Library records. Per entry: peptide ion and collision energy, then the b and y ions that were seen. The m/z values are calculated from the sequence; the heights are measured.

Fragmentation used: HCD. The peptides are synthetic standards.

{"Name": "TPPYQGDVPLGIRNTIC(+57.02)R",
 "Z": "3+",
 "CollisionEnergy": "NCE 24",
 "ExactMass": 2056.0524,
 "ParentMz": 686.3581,
 "peak_list": {"175.119": [2, "y1"], "199.108": [20, "b2"], "296.160": [2, "b3"], "459.224": [2, "b4"], "587.282": [4, "b5"], "600.338": [4, "y10 2+"], "649.872": [14, "y11 2+"], "707.385": [3, "y12 2+"], "735.896": [18, "y13 2+"], "759.331": [2, "b7"], "799.925": [16, "y14 2+"], "858.399": [2, "b8"], "881.457": [12, "y15 2+"], "929.983": [100, "y16 2+"]}}

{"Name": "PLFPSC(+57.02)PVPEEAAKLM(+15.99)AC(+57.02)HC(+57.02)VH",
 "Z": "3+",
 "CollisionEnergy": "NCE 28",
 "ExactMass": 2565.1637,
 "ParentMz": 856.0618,
 "peak_list": {"156.077": [21, "y1"], "211.144": [100, "b2"], "255.145": [5, "y2"], "358.213": [29, "b3"], "415.176": [6, "y3"], "455.265": [2, "b4"], "522.215": [1, "y8 2+"], "552.235": [4, "y4"], "586.262": [1, "y9 2+"], "621.781": [1, "y10 2+"], "657.299": [2, "y11 2+"], "702.328": [5, "b6"], "712.265": [3, "y5"], "721.820": [2, "y12 2+"], "783.302": [4, "y6"], "786.342": [18, "y13 2+"], "799.381": [1, "b7"], "834.868": [23, "y14 2+"], "884.402": [2, "y15 2+"], "898.449": [4, "b8"], "930.338": [5, "y7"], "932.929": [21, "y16 2+"], "1012.944": [4, "y17 2+"], "1043.422": [6, "y8"], "1056.460": [6, "y18 2+"], "1076.505": [1, "b19 2+"], "1104.986": [31, "y19 2+"], "1124.544": [1, "b10"], "1156.520": [1, "b20 2+"], "1171.517": [3, "y9"], "1178.521": [6, "y20 2+"], "1206.054": [1, "b21 2+"], "1242.554": [2, "y10"], "1253.587": [1, "b11"], "1313.591": [2, "y11"], "1324.624": [1, "b12"], "1442.634": [1, "y12"], "1668.729": [8, "y14"], "1864.850": [1, "y16"]}}

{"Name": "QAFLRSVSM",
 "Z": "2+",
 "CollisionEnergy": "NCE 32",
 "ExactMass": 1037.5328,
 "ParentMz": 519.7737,
 "peak_list": {"150.058": [68, "y1"], "200.103": [13, "b2"], "237.090": [63, "y2"], "347.171": [6, "b3"], "445.248": [21, "b8 2+"], "579.292": [27, "y5"], "616.357": [2, "b5"], "692.376": [36, "y6"], "703.389": [5, "b6"], "802.457": [8, "b7"], "839.444": [100, "y7"], "889.489": [7, "b8"], "910.482": [26, "y8"]}}

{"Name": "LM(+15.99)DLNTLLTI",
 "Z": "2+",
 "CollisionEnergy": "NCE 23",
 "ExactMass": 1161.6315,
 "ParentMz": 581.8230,
 "peak_list": {"132.102": [22, "y1"], "233.150": [100, "y2"], "817.412": [28, "b7"], "930.496": [25, "b8"]}}

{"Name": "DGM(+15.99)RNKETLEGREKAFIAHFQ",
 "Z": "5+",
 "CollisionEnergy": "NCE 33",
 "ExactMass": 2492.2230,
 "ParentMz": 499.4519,
 "peak_list": {"147.076": [100, "y1"], "173.056": [6, "b2"], "238.600": [1, "b4 2+"], "294.145": [52, "y2"], "308.166": [7, "y5 2+"], "320.091": [2, "b3"], "359.669": [4, "b6 2+"], "381.700": [4, "y6 2+"], "424.190": [24, "b7 2+"], "431.204": [17, "y3"], "435.235": [32, "y11 3+"], "468.561": [2, "b12 3+"], "474.714": [8, "b8 2+"], "476.192": [2, "b4"], "478.249": [3, "y12 3+"], "502.241": [55, "y4"], "515.944": [6, "y13 3+"], "531.256": [7, "b9 2+"], "549.626": [10, "y14 3+"], "554.274": [13, "b14 3+"], "577.953": [10, "b15 3+"], "590.235": [6, "b5"], "592.641": [4, "y15 3+"], "595.777": [5, "b10 2+"], "615.325": [24, "y5"], "623.838": [3, "y10 2+"], "626.976": [8, "b16 3+"], "635.339": [3, "y16 3+"], "652.349": [4, "y11 2+"], "664.670": [3, "b17 3+"], "673.353": [4, "y17 3+"], "688.349": [7, "b18 3+"], "716.870": [8, "y12 2+"], "718.330": [3, "b6"], "725.387": [4, "y18 3+"], "734.036": [6, "b19 3+"], "762.393": [5, "y6"], "773.412": [3, "y13 2+"], "823.936": [2, "y14 2+"], "833.430": [2, "y7"], "1032.021": [1, "b18 2+"]}}

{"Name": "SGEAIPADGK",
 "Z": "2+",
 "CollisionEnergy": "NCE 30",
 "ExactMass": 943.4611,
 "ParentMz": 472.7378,
 "peak_list": {"145.061": [17, "b2"], "147.113": [7, "y1"], "204.134": [9, "y2"], "244.129": [4, "y5 2+"], "274.103": [20, "b3"], "300.671": [1, "y6 2+"], "319.161": [8, "y3"], "345.140": [35, "b4"], "390.198": [2, "y4"], "458.225": [6, "b5"], "487.251": [100, "y5"], "555.277": [2, "b6"], "600.335": [18, "y6"], "671.372": [23, "y7"], "800.415": [4, "y8"], "857.436": [2, "y9"]}}